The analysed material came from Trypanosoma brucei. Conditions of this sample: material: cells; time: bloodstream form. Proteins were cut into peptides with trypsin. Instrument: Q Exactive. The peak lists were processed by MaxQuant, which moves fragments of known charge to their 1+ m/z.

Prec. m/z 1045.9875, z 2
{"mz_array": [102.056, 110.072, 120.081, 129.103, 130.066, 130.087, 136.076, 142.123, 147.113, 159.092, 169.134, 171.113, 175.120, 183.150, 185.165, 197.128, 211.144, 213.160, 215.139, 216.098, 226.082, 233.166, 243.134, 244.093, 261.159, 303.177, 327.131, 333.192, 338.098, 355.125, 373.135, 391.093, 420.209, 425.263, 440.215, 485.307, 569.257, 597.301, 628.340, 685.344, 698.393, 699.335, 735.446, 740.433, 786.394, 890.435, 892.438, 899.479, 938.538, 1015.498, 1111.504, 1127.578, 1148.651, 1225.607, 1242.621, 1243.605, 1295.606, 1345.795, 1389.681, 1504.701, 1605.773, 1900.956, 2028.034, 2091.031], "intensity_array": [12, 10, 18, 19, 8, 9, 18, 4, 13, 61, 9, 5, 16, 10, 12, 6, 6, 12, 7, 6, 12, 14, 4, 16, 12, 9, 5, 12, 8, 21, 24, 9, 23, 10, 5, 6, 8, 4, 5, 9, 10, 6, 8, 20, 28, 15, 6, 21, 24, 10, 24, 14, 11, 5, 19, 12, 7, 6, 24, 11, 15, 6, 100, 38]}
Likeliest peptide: ENELTDFDIDITMEHLR
Probability correct: 0.99
Lower-ranked matches: none
Chemical formula: C89H139N23O33S | Theoretical neutral mass: 2089.9626 Da | Precursor mass error: -1.0 ppm | Matched intensity: 33% | Protein: Uncharacterized protein (Tb11.01.8770, Q380Y7) | Protein's organism: Trypanosoma brucei | Order not fixed by the main ion series: E1-N2, I9-D10, M13-E14, H15-L16
Identified fragments: 102.056 is a1 | 110.072 is imm. H | 120.081 is imm. F | 175.120 is y1 | 216.098 is a2 | 226.082 is b2-H2O | 244.093 is b2 | 355.125 is b3-H2O | 373.135 is b3 | 425.263 is y3 | 569.257 is b5-H2O | 685.344 is y5 | 786.394 is y6 | 899.479 is y7 | 1127.578 is y9 | 1225.607 is y10-NH3 | 1242.621 is y10 | 1389.681 is y11 | 1504.701 is y12 | 1605.773 is y13